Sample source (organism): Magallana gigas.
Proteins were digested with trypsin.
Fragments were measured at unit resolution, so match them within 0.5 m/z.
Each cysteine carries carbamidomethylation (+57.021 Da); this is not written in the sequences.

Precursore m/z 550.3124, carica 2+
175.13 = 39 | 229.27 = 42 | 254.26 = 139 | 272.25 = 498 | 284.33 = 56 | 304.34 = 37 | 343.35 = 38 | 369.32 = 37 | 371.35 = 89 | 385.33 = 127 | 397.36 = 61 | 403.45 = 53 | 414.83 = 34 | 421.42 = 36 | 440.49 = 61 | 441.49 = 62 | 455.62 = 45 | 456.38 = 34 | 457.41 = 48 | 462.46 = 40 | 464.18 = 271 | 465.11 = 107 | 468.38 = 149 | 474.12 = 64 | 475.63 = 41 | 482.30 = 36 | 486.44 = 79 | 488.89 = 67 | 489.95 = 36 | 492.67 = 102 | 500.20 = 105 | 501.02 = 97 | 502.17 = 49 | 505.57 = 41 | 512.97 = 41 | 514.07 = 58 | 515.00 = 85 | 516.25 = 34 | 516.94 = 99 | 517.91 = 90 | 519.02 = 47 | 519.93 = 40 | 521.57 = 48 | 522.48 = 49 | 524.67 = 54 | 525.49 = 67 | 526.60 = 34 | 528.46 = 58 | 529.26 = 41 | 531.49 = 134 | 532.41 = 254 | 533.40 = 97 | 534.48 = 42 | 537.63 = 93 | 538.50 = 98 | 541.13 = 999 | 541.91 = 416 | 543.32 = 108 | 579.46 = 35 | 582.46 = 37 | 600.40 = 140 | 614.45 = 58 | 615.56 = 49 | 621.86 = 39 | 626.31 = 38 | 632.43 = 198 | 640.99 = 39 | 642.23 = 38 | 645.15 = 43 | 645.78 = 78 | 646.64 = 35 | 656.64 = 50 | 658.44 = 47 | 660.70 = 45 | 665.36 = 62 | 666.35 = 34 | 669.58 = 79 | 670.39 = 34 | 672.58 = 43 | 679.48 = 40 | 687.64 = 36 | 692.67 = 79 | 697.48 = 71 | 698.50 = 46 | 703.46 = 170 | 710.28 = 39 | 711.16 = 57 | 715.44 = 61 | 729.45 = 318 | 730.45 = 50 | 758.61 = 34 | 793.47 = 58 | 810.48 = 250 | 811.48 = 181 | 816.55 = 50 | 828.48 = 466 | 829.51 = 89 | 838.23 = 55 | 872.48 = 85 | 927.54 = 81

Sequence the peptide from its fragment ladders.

The precursor, m/z 550.3124 with charge state 2+, has neutral mass 1098.610 Da.

y-ion series, C-terminus onward, starting at 19.018 (water plus a proton):
y1 175.13: +156.11 = R
y3 385.33: +210.20 = a gap (could be L/I + P, in either order)
y4 486.44: +101.11 = T
y5 600.40: +113.96 = N
y6 729.45: +129.05 = E
y7 828.48: +99.03 = V
y8 927.54: +99.06 = V
Step from the final y ion to the whole peptide (MH+): 172.08 = a gap (could be A + T, or D + G, in either order)

Here is the b series, read from the N-terminus and starting from a proton (1.007):
b? 371.35: +370.34 = an unassigned stretch
b? 500.20: +128.85 = E
b? 614.45: +114.25 = N
b? 715.44: +100.99 = T
End of the b ladder to MH+ - H2O: 366.17 = an unassigned stretch

So far the sequence reads [gap 172.08]VVENT[gap 210.20]R, with masses in place of the unread parts.

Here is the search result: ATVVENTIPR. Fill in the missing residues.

172.08: AT, 172.085 by calculation
210.20: IP, 210.137 by calculation
Peptide mass: 1098.603 Da (calculated).

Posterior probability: 90%
Fragment annotation: y1 (175.13), y3 (385.33), y4 (486.44), y5 (600.40), y6 (729.45), y7 (828.48), y8 (927.54), y9²⁺ (515.00), b4 (371.35), b5 (500.20), b6 (614.45), b7 (715.44), y4-H2O (468.38), y5-H2O (582.46), b5-H2O (482.30), b7-H2O (697.48), a4 (343.35), b3-H2O or y2-H2O (254.26), y2 or b3 (272.25), b8-H2O or y7-H2O (810.48), p-H2O²⁺ (541.13), y6 isotope (730.45), y7 isotope (829.51)